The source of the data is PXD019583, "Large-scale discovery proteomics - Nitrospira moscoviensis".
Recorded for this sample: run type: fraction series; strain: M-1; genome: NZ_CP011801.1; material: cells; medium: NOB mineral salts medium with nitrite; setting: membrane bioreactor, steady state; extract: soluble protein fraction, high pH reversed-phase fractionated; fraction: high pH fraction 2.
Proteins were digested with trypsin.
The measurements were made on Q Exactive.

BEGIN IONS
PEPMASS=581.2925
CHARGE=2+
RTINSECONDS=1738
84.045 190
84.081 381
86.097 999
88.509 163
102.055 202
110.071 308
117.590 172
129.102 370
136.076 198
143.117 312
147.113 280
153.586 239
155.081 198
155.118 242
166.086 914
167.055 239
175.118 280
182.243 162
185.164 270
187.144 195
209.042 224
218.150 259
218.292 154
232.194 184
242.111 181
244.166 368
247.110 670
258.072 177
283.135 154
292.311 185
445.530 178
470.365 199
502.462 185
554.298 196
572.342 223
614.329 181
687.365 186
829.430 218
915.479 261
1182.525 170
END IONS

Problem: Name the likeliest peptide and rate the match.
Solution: VM[+15.9949]VEDGPSIAK
How sure: 99%

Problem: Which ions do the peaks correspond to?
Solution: imm E-H2O at 84.05 | imm K-NH3 at 84.08 | imm L/I at 86.10 | imm E at 102.06 | y1-H2O+ at 129.10 | y1+ at 147.11 | y2+ at 218.15 | internal GPS at 242.11 | b2+ at 247.11 | y6+ at 572.34 | y7+ at 687.37 | y9+ at 915.48

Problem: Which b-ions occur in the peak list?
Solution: b2.